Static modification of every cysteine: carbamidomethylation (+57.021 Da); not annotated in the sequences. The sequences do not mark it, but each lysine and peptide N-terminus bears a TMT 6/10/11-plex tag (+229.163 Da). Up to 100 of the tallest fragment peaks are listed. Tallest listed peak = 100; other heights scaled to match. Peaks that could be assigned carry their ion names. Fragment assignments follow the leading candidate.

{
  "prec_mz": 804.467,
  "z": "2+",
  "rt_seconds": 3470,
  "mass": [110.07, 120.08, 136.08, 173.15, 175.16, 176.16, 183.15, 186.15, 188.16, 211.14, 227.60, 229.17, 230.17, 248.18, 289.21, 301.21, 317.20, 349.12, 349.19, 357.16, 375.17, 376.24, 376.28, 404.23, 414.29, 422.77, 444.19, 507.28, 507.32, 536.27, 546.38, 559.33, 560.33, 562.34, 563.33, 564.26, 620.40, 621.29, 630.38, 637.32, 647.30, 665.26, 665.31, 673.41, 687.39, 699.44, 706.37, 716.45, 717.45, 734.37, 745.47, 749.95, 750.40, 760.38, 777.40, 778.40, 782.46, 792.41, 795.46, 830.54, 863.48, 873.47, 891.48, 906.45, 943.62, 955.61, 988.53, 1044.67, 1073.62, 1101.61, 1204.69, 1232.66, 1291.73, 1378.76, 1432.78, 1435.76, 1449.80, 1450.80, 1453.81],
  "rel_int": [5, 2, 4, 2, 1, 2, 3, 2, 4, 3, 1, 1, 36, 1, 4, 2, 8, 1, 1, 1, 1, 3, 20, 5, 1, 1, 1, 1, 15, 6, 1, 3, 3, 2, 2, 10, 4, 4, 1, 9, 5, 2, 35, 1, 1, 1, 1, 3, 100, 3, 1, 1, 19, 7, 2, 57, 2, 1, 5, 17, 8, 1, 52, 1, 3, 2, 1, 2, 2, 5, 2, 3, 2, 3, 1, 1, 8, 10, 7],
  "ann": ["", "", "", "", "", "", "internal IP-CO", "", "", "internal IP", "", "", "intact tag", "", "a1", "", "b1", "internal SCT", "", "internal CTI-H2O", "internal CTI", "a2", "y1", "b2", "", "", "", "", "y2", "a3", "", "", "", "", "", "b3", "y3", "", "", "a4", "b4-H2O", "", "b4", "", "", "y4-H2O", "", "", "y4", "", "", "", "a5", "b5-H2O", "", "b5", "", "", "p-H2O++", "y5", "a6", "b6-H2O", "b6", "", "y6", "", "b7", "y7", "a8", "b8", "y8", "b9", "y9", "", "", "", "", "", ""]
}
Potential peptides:
  SSCTIIPLMK [0.99]
Monoisotopic mass: 1606.9192 Da | Intensity explained: 82% | Backbone bonds with an ion: 9 of 9 | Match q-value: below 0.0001 | Protein match: Fatty acid synthase (Fasn, P19096) | Location: 777-786 | Neutral mass: 1606.919 Da | Order taken from the database: none
Apparently also in the isolation window: STCTINYSTSLPLAQGIK, charge 3, m/z 804.78; its peaks: y3 at 546.38; y5 at 745.47; b5 at 792.41; b6 at 906.45; y7 at 955.61

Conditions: Sample source (organism): Mus musculus. The sample: strain: C57BL/6N; sex: male and female mixed in TMT set. The protein sample was treated with trypsin for digestion. Setup: Orbitrap Exploris 240, HCD.